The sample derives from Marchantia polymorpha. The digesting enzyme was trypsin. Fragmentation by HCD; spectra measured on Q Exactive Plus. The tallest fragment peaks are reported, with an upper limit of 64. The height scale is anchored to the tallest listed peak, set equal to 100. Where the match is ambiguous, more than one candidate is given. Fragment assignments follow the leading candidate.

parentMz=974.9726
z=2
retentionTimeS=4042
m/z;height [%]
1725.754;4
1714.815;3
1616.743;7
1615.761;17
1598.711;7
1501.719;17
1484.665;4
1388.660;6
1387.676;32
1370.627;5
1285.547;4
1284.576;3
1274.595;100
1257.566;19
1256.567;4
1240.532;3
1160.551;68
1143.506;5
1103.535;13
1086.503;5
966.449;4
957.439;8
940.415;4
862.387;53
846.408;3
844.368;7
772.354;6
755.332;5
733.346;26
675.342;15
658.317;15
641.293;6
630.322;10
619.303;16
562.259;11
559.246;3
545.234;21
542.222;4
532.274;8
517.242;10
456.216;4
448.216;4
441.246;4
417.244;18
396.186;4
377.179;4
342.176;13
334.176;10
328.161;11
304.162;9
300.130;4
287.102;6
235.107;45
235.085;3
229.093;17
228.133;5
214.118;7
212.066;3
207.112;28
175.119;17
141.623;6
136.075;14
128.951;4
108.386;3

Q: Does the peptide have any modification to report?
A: No reportable modification.

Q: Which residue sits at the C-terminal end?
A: Arginine, R.

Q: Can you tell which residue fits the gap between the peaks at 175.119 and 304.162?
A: The difference is 129.043, which corresponds to glutamate (E), residue mass 129.043.

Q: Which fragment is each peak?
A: 136.08 is imm. Y | 175.12 is y1 | 207.11 is a2 | 214.12 is internal-VN | 228.13 is internal-NL | 229.09 is internal-NN | 235.11 is b2 | 300.13 is internal-NGQ | 304.16 is y2 | 328.16 is internal-VNN | 334.18 is b3 | 342.18 is internal-NNL | 377.18 is internal-YVN | 417.24 is y3 | 441.25 is internal-VNNL | 448.22 is b4 | 456.22 is internal-NNLN | 532.27 is y4 | 545.23 is b5-NH3 | 562.26 is b5 | 619.30 is y5 | 658.32 is b6-NH3 | 675.34 is b6 | 733.35 is y6 | 772.35 is b7-NH3 | 846.41 is b8 | 862.39 is y7 | 957.44 is b9-NH3 | 966.45 is prec-NH3(2+) | 1086.50 is y9-NH3 | 1103.54 is y9 | 1160.55 is y10 | 1257.57 is y11-NH3 | 1274.60 is y11 | 1387.68 is y12 | 1501.72 is y13 | 1615.76 is y14

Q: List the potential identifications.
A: AYVNNLNGQIENSDLER
Estimated probability: 99%
Other contenders: none

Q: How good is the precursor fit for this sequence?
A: m/z (calc) = 974.9716; error = +1.0 ppm.

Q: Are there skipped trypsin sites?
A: Missed cleavages: none.

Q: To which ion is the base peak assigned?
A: The peak at m/z 1274.595 is assigned to y11, which represents the last 11 residues (NGQIENSDLER), charge 1+.